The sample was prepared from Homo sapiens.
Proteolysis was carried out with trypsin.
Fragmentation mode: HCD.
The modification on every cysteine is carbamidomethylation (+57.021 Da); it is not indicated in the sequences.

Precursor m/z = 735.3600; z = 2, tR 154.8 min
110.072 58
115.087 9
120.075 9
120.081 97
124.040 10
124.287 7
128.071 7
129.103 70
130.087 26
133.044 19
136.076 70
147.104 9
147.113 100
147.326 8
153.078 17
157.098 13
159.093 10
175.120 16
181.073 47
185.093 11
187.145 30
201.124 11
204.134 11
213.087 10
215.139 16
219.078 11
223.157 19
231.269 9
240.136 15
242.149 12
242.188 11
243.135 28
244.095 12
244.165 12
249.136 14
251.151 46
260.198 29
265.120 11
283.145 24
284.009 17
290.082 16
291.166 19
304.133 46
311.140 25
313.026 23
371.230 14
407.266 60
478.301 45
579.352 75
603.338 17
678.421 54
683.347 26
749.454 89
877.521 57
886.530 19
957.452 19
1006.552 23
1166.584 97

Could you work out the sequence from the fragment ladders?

Precursor record: m/z 735.3600 | charge 2+ | neutral mass 1468.705 Da.

y series, C-terminal residue first, counted from water plus a proton (19.018):
y1 147.113: +128.095 = K
y2 260.198: +113.085 = L/I
y3 407.266: +147.068 = F
y4 478.301: +71.035 = A
y5 579.352: +101.051 = T
y6 678.421: +99.069 = V
y7 749.454: +71.033 = A
y8 877.521: +128.067 = Q
y9 1006.552: +129.031 = E
y10 1166.584: +160.032 = C(+57.02)
What remains between the final y ion and the whole peptide (MH+)? 303.13 = a gap, perhaps M(+15.99) + R

b series | from N-terminus | start H+ (1.007):
b 157.098: +156.091 = a gap, perhaps R, or G + V
b 304.133: +147.035 = M(+15.99)

Reading, N- to C-terminus: {156.091}M[+15.9949]CEQAVTAFLK (unresolved stretches are given as masses). I and L are not distinguished.

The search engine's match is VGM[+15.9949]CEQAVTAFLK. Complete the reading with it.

- VG: calculated 156.090, observed 156.091
The whole peptide comes to 1468.705 Da, against 1468.705 measured.

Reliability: 99%
Peak assignments: 147.113 is y1, 120.081 is Imm-F, 1166.584 is y10, 749.454 is y7, 579.352 is y5, 129.103 is a2, 407.266 is y3, 877.521 is y8, 678.421 is y6, 304.133 is b3, 478.301 is y4, 260.198 is y2, 130.087 is y1-NH3, 1006.552 is y9, 133.044 is Imm-C(cam), 290.082 is internal CE, 240.136 is b3-CH4SO, 157.098 is b2, 242.188 is y2-H2O, 201.124 is internal VT